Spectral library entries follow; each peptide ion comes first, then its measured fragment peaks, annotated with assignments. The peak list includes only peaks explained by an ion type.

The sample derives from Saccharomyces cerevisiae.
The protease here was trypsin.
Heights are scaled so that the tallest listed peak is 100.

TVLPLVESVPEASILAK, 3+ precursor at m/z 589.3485
<mz>147.113</mz><i>6</i> [y1]
<mz>173.128</mz><i>30</i> [a2]
<mz>183.148</mz><i>11</i> [int. LP-28]
<mz>199.107</mz><i>5</i> [int. PE-28]
<mz>201.123</mz><i>23</i> [b2]
<mz>211.144</mz><i>15</i> [int. LP]
<mz>218.149</mz><i>8</i> [y2]
<mz>227.103</mz><i>12</i> [int. PE]
<mz>298.140</mz><i>15</i> [int. PEA]
<mz>310.213</mz><i>15</i> [int. VLP]
<mz>314.207</mz><i>7</i> [b3]
<mz>385.171</mz><i>6</i> [int. PEAS]
<mz>411.254</mz><i>7</i> [b4]
<mz>414.745</mz><i>50</i> [y8^2+]
<mz>439.256</mz><i>22</i> [int. PLVE]
<mz>498.258</mz><i>8</i> [int. PEASI]
<mz>524.341</mz><i>10</i> [b5]
<mz>531.353</mz><i>7</i> [y5]
<mz>602.388</mz><i>20</i> [y6]
<mz>611.341</mz><i>10</i> [int. PEASIL]
<mz>623.409</mz><i>11</i> [b6]
<mz>731.429</mz><i>16</i> [y7]
<mz>821.483</mz><i>7</i> [b8-18]
<mz>828.482</mz><i>100</i> [y8]
P(correct): 99%

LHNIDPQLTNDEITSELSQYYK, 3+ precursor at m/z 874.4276
<mz>187.144</mz><i>11</i> [int. LT-28]
<mz>215.139</mz><i>14</i> [int. LT]
<mz>216.097</mz><i>24</i> [int. TN]
<mz>217.081</mz><i>13</i> [int. SE]
<mz>226.118</mz><i>29</i> [int. PQ]
<mz>230.076</mz><i>12</i> [int. ND]
<mz>245.076</mz><i>12</i> [int. DE]
<mz>251.150</mz><i>65</i> [b2]
<mz>310.176</mz><i>38</i> [y2]
<mz>331.126</mz><i>19</i> [int. TND]
<mz>339.203</mz><i>10</i> [int. PQL]
<mz>359.120</mz><i>12</i> [int. NDE]
<mz>365.194</mz><i>49</i> [b3]
<mz>379.161</mz><i>13</i> [int. SQY]
<mz>431.214</mz><i>12</i> [int. EITS]
<mz>444.206</mz><i>13</i> [int. LTND]
<mz>460.166</mz><i>14</i> [int. TNDE]
<mz>473.241</mz><i>29</i> [y3]
<mz>478.279</mz><i>20</i> [b4]
<mz>480.219</mz><i>28</i> [int. HNID]
<mz>584.268</mz><i>11</i> [y4-17]
<mz>593.304</mz><i>99</i> [b5]
<mz>669.321</mz><i>14</i> [int. PQLTND]
<mz>688.331</mz><i>56</i> [y5]
<mz>801.410</mz><i>44</i> [y6]
<mz>818.417</mz><i>65</i> [b7]
<mz>930.456</mz><i>19</i> [y7]
<mz>1014.546</mz><i>13</i> [b9-18]
<mz>1017.490</mz><i>52</i> [y8]
<mz>1032.552</mz><i>13</i> [b9]
<mz>1118.537</mz><i>100</i> [y9]
<mz>1231.615</mz><i>17</i> [y10]
<mz>1390.662</mz><i>28</i> [b12]
P(correct): 99%